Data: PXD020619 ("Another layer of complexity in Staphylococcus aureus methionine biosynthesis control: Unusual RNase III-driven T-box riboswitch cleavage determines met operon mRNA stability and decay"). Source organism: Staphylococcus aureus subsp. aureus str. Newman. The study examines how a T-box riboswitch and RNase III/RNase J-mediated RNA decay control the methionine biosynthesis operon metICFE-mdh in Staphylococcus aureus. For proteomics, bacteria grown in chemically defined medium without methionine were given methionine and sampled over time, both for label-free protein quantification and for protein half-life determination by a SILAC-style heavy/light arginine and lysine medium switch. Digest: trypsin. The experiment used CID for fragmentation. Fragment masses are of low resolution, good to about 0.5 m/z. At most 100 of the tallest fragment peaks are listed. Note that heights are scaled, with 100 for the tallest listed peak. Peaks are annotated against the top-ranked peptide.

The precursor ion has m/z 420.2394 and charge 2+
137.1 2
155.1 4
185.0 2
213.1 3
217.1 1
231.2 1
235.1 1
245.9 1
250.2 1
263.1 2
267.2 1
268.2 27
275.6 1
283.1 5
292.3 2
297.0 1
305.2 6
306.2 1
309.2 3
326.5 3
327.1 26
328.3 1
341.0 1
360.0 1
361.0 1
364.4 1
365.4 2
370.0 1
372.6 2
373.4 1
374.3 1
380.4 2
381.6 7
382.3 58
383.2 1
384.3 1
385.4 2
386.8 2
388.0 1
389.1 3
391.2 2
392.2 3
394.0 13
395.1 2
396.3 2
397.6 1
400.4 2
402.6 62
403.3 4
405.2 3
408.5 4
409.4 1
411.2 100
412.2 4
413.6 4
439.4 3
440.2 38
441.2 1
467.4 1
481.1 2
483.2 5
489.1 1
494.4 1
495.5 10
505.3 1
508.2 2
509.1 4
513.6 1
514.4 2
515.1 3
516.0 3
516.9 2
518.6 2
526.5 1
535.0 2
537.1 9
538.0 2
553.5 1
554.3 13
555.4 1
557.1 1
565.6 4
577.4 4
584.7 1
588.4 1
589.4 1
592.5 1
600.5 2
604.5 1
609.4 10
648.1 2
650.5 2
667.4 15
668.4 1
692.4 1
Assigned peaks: y1 +K[Label:13C(6)15N(2)] (155.1); y2 +I (268.2); y3 +N (382.3); y4 +L (495.5); y5 +N (609.4); y5++ (305.2); b2-H2O (213.1); b3-H2O (327.1); b4-H2O (440.2); b5-H2O (554.3); b6-H2O (667.4); prec-H2O++ (411.2); y3 isotope (383.2); b5-H2O isotope (555.4); b6-H2O isotope (668.4)
Proposed peptide: ETNLNIK[Label:13C(6)15N(2)]
Match probability: 0.99
Molecular formula: C29[13C]6H62N8[15N]2O13
Theoretical neutral mass: 838.4640 Da
Precursor error: +0.3 ppm
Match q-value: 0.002
Species: Staphylococcus aureus
Observed mass: 838.464 Da
Residues whose order the peaks leave open: E1-T2